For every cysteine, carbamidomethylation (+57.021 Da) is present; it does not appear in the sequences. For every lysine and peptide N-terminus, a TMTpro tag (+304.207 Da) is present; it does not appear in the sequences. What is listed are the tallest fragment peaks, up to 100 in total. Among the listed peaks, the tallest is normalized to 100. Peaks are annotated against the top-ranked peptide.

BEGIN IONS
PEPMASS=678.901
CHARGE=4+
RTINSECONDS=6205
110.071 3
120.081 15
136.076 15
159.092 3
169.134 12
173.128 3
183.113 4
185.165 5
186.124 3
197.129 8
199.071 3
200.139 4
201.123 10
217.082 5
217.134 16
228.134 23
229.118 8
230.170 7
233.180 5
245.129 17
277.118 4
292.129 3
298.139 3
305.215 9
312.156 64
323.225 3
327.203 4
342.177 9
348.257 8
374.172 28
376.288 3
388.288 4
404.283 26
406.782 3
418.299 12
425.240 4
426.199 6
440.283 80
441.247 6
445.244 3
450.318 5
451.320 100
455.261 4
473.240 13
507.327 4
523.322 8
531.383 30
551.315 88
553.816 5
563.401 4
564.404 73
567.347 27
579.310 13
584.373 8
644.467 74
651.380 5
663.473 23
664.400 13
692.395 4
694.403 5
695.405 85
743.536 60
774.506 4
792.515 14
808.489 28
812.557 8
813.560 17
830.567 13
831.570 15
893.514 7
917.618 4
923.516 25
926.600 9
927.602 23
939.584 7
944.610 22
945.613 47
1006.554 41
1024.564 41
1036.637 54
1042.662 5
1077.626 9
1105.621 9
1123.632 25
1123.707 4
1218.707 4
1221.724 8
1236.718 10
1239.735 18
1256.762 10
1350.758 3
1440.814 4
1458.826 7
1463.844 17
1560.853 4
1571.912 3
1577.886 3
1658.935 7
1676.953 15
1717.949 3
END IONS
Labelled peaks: 120.08 -> immonium F, 136.08 -> immonium Y, 169.13 -> internal VP-CO, 173.13 -> internal TV-CO, 183.11 -> internal TV-H2O, 197.13 -> internal VP, 199.07 -> internal DT-H2O, 200.14 -> internal IN-CO, 201.12 -> internal TV, 217.08 -> internal DT, 217.13 -> internal PF-CO, 228.13 -> internal IN, 229.12 -> internal ID, 245.13 -> internal PF, 277.12 -> internal FE, 292.13 -> internal YQ, 305.22 -> tag ion, 327.20 -> internal VIN, 342.18 -> internal NLN, 374.17 -> internal PFE, 376.29 -> a1, 404.28 -> b1, 440.28 -> internal VINL, 441.25 -> internal NLNV, 451.32 -> y1, 455.26 -> internal INLN, 473.24 -> internal VPFE, 564.40 -> y2, 567.35 -> b2, 663.47 -> y3, 695.41 -> b3, 774.51 -> y4-H2O, 792.52 -> y4, 808.49 -> b4, 923.52 -> b5, 939.58 -> y5, 1006.55 -> b6-H2O, 1024.56 -> b6, 1036.64 -> y6, 1105.62 -> b7-H2O, 1123.63 -> b7, 1218.71 -> b8-H2O, 1236.72 -> b8, 1350.76 -> b9, 1463.84 -> b10, 1560.85 -> b11-NH3, 1577.89 -> b11, 1658.94 -> b12-H2O, 1676.95 -> b12
Sequence: VYQIDTVINLNVPFEVIK (99%)
Mods: only the fixed ones; Formula: C115[13C]14H208N24[15N]4O34; Calculated monoisotopic mass: 2711.5759 Da; Intensity explained: 58%; Bond coverage: 17 of 17; From protein: GTP:AMP phosphotransferase AK3, mitochondrial (Ak3, P29411); Position in protein: 105-122; Protein's organism: Rattus norvegicus; Neutral mass: 2711.575 Da; Order taken from the database: none

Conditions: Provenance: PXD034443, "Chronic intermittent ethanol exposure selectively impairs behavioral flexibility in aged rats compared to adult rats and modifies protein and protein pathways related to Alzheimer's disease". This one is from Rattus norvegicus. Sample details: material: hippocampus; time: aged (70 weeks old at start); tmt mix: ethanol gavage and water gavage rats; fraction: 13. Digested with trypsin. Instrument = Q Exactive HF.